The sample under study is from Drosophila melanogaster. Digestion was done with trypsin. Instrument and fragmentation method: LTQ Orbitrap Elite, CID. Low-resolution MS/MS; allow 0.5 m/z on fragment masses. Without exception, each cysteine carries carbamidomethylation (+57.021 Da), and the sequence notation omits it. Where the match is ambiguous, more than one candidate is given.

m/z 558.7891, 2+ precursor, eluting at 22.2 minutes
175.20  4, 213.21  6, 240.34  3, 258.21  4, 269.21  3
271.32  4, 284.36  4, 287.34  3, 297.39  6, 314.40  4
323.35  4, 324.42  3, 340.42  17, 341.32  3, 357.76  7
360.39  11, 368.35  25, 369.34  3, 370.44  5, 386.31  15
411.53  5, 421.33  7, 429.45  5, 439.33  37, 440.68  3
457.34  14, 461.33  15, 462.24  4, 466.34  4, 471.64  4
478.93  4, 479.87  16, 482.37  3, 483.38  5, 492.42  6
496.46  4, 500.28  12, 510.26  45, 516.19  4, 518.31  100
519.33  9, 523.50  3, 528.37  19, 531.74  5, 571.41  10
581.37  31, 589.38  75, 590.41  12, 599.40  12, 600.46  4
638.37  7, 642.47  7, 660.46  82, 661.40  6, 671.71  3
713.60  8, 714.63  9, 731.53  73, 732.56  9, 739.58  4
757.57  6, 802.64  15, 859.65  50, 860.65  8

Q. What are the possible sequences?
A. TGVGAAAAGTGQR - confident, 99%

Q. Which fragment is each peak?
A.
y1	175.20
b3	258.21
a4	287.34
y3	360.39
b5-H2O	368.35
b5-H2O M+1	369.34
b5	386.31
b6-H2O	439.33
b6	457.34
y4	461.33
y4 M+1	462.24
y11++	479.87
y5-H2O or a7	500.28
y5	518.31
y5 M+1	519.33
b7	528.37
y6-H2O or a8	571.41
b8-H2O	581.37
y6	589.38
y6 M+1	590.41
b8	599.40
b8 M+1	600.46
b9-H2O	638.37
y7-H2O	642.47
y7	660.46
y7 M+1	661.40
y8	731.53
y8 M+1	732.56
b10	757.57
y9	802.64
y10	859.65
y10 M+1	860.65